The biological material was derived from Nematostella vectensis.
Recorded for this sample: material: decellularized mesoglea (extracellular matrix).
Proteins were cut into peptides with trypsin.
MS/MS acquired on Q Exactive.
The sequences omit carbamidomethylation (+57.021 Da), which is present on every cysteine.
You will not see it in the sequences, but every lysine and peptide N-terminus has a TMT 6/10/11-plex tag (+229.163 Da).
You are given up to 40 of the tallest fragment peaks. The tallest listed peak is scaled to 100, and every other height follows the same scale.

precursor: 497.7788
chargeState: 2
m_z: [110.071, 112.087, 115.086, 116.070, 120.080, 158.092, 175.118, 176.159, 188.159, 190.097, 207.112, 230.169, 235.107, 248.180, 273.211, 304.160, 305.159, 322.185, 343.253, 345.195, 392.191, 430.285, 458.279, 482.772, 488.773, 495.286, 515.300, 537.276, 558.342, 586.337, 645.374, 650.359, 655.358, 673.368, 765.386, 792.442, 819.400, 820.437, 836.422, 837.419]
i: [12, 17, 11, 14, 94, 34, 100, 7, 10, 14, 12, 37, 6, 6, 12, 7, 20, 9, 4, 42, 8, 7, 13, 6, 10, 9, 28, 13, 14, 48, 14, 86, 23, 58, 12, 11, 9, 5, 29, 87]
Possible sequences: {"DLGASFR": "near certain, 99%"}
PTMs: only the fixed ones
Calculated monoisotopic mass: 993.5446 Da
Intensity explained: 74%
Backbone bonds with an ion: 6 of 6
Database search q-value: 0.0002
Observed mass: 993.543 Da
Assignments: imm R-NH3 (112.087), imm F (120.080), y1-NH3+ (158.092), y1+ (175.118), internal SF-CO (207.112), cleaved tag (230.169), internal SF (235.107), y2-NH3+ (305.159), y2+ (322.185), b1+ (345.195), y3-NH3+ (392.191), a2+ (430.285), b2+ (458.279), precursor-H2O++ (488.773), b3+ (515.300), y5+ (537.276), a4+ (558.342), b4+ (586.337), a5+ (645.374), y6+ (650.359), b5-H2O+ (655.358), b5+ (673.368), a6+ (792.442), b6+ (820.437)